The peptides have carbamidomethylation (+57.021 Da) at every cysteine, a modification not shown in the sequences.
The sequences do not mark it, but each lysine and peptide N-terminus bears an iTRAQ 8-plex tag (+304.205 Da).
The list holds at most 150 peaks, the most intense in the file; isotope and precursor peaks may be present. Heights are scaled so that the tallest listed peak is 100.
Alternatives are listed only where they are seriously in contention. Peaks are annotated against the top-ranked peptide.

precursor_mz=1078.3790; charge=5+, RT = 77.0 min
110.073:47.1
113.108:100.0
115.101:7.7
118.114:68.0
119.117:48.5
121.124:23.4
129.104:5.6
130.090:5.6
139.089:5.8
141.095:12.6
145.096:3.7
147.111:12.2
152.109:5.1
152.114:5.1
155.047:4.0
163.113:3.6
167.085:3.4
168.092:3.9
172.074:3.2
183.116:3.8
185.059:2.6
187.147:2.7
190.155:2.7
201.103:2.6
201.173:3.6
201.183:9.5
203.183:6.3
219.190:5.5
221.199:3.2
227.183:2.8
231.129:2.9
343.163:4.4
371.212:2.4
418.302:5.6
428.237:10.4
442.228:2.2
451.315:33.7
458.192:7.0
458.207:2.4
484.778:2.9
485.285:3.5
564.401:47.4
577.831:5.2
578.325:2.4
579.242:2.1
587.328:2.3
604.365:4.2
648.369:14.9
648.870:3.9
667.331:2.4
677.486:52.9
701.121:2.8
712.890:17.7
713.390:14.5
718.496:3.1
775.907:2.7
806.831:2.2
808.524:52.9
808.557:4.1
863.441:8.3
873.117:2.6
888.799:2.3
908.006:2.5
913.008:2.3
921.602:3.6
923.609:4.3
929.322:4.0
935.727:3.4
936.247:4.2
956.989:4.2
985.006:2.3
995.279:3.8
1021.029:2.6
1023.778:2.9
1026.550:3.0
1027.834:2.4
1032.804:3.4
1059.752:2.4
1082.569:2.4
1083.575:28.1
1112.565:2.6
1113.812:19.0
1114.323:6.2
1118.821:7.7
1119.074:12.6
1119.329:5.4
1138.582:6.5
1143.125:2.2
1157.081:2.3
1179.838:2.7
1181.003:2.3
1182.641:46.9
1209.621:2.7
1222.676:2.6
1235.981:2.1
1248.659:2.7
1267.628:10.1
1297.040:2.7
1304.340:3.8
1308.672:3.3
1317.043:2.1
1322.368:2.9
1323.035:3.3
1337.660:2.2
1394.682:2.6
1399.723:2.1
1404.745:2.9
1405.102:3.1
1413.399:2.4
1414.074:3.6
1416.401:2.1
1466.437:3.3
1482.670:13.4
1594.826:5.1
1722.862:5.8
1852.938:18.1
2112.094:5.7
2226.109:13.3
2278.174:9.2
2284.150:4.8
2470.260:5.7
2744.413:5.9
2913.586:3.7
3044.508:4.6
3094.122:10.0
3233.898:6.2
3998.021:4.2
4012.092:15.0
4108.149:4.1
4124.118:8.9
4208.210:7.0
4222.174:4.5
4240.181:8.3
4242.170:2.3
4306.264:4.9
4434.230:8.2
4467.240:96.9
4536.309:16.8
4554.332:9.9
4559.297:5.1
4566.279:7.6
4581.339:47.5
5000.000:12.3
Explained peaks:
y(1) +K: 451.315
y(2) +I: 564.401
y(3) +L: 677.486
y(4) +M: 808.524
y(5) +I: 921.602
b(1) +L: 418.302
b(3) +GE: 604.365
b(4)^2 +H: 371.212
b(5)^2 +N: 428.237
b(6)^2 +I: 484.778
b(7) +D: 1083.575
b(8) +V: 1182.641
b(9)^2 +L: 648.369
b(10)^2 +E: 712.890
b(14): 1852.938
b(33)^3: 1413.399
b(35) +ND: 4467.240
y(8)-NH3: 1248.659
int(NID): 343.163
int(NIDV): 442.228
int(LDND): 458.192
Imm-H: 110.073
reporter ion: 113.108
reporter ion: 115.101
reporter ion: 118.114
reporter ion: 119.117
b(9)^2 isotope: 648.870
b(10)^2 isotope: 713.390
Proposed sequence: LGEHNIDVLEGNEQFINAAKIITHPNFNGNTLDNDIMLIK, probability 90%
Mass error: -3.1 ppm; Share of listed intensity explained: 54%; Cleavages seen: 16 of 39; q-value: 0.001; Observed mass: 5386.859 Da; Order not fixed by the main ion series: G2-E3, G11-Q14, F15-D33, N34-D35

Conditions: The sample was taken from Mus musculus. The sample: genotype: wild type; material: skeletal muscle; extract: bead-bound proteins from SOD1 pull-down. Digestion enzyme: trypsin. The experiment used 5800 TOF/TOF as its mass spectrometer.